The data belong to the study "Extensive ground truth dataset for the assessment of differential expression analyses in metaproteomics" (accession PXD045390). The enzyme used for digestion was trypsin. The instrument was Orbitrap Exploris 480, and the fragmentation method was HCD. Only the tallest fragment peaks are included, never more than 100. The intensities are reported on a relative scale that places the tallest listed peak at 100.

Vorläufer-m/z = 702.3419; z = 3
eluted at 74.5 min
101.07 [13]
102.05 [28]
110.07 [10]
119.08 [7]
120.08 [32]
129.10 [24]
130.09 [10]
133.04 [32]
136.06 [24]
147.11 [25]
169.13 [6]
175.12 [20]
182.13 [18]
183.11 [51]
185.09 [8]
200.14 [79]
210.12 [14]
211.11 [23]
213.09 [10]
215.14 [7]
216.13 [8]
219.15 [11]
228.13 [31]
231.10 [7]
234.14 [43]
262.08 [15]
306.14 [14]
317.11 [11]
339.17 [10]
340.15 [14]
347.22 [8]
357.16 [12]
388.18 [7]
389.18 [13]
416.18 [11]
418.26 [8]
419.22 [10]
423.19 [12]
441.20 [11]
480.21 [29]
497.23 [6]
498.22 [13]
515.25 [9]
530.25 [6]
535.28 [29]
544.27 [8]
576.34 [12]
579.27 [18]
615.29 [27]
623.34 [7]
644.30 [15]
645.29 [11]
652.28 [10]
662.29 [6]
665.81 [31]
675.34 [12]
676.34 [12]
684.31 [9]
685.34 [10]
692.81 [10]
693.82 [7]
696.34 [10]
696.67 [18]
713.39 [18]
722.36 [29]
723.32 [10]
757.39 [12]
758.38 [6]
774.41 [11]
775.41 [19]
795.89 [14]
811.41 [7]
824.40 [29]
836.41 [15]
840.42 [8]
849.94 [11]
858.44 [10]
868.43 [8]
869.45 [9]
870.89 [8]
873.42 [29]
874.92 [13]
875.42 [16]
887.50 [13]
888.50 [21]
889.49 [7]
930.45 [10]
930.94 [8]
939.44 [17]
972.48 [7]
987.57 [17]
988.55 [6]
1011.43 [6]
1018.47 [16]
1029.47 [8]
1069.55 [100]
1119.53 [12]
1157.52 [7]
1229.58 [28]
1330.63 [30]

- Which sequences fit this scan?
  QVETGFLTC(cam)PVC(cam)HSAAISK [very high, 99%]

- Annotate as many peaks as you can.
  147.11 [y1], 234.14 [y2], 347.22 [y3], 418.26 [y4], 576.34 [y6], 713.39 [y7], 873.42 [y8], 972.48 [y9], 1069.55 [y10], 535.28 [y10^2], 1229.58 [y11], 615.29 [y11^2], 1330.63 [y12], 665.81 [y12^2], 722.36 [y13^2], 795.89 [y14^2], 824.40 [y15^2], 874.92 [y16^2], 939.44 [y17^2], 228.13 [b2], 515.25 [b5], 129.10 [y1-H2O], 130.09 [y1-NH3], 216.13 [y2-H2O], 930.45 [y17-H2O^2], 930.94 [y17-NH3^2], 210.12 [b2-H2O], 211.11 [b2-NH3], 339.17 [b3-H2O], 340.15 [b3-NH3], 441.20 [b4-NH3], 497.23 [b5-H2O], 498.22 [b5-NH3], 644.30 [b6-H2O], 645.29 [b6-NH3], 757.39 [b7-H2O], 758.38 [b7-NH3], 858.44 [b8-H2O], 1018.47 [b9-H2O], 870.89 [b16-H2O^2], 101.07 [a1], 200.14 [a2], 696.34 [p-H2O^3], 696.67 [p-NH3^3], 213.09 [internal ET-H2O], 215.14 [internal LT], 231.10 [internal ET], 262.08 [internal TC(cam)], 306.14 [internal TGF], 357.16 [internal C(cam)PV], 419.22 [internal TGFL], 652.28 [internal PVC(cam)HSA], 102.05 [immonium E], 110.07 [immonium H], 120.08 [immonium F], 133.04 [immonium C(cam)], 875.42 [y16^2+i]
Apparently also in the isolation window: SGGDVVLVTANDVR, 2+, precursor 701.37. Ions: 175.12 [y1], 317.11 [b4], 416.18 [b5], 675.34 [y6], 774.41 [y7], 887.50 [y8]